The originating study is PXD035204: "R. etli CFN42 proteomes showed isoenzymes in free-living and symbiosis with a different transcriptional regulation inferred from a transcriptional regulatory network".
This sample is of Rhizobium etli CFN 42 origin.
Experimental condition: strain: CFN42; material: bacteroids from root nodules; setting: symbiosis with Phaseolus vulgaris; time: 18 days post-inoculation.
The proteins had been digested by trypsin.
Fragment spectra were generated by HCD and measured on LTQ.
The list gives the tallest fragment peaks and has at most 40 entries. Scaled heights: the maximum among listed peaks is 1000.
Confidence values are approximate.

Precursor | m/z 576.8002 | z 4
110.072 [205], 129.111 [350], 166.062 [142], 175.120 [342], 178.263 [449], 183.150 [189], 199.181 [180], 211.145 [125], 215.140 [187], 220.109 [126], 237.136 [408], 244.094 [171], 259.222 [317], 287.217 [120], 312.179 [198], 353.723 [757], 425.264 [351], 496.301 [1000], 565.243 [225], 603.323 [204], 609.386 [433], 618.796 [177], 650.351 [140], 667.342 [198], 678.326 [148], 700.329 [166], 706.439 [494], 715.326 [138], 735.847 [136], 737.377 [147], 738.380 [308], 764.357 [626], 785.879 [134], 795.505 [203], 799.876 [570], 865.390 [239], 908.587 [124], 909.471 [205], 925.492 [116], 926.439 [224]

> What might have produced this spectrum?
VHDAVEVWHYYAGAPLALHR
How sure: almost certain, 99%
Runners-up: none close

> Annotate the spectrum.
* 496.30 = y4
* 353.72 = y6++
* 764.36 = b13++
* 799.88 = b14++
* 706.44 = y6
* 609.39 = y5
* 237.14 = b2
* 425.26 = y3
* 175.12 = y1
* 110.07 = imm(H)
* 312.18 = y2
* 183.15 = internal-PL-CO
* 618.80 = b10++
* 700.33 = b11++
* 735.85 = b12++
* 211.15 = internal-PL

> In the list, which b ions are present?
b2, b10, b11, b12, b13 and b14.

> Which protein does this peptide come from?
Hypothetical conserved protein (RHE_CH03813, Q2K3M5), residues 54 to 73.